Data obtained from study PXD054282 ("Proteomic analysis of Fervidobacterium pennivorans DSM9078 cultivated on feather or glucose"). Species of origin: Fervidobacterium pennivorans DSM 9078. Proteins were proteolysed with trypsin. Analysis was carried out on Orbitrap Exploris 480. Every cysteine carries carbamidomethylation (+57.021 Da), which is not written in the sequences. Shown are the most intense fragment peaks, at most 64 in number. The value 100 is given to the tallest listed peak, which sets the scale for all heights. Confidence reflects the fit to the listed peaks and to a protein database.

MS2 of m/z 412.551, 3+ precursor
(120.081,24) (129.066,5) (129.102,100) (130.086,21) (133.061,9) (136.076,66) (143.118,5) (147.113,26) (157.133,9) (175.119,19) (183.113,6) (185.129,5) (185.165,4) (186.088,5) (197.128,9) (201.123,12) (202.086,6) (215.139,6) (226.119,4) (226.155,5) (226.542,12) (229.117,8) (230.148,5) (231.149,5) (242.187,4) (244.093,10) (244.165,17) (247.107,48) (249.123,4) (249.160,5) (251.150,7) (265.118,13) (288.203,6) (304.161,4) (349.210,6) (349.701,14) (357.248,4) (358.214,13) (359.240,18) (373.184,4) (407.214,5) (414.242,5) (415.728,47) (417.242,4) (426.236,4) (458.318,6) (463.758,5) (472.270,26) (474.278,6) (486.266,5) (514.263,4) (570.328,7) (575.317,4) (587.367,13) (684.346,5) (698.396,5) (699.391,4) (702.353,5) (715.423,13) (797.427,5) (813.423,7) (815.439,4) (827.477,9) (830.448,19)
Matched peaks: 147.113 is y1; 474.278 is y4; 587.367 is y5; 715.423 is y6; 358.214 is y6^2; 830.448 is y7; 415.728 is y7^2; 472.270 is y8^2; 129.102 is y1-H2O; 130.086 is y1-NH3; 698.396 is y6-NH3; 349.701 is y6-NH3^2; 813.423 is y7-NH3; 407.214 is y7-NH3^2; 463.758 is y8-NH3^2; 265.118 is a2; 136.076 is imm Y
Potential peptides: {"EYLDQLRGNK": "50%", "EYLDQIRGNK": "50%"}
The sequence fits with Ile and with Leu.
Precursor neutral mass: 1234.631 Da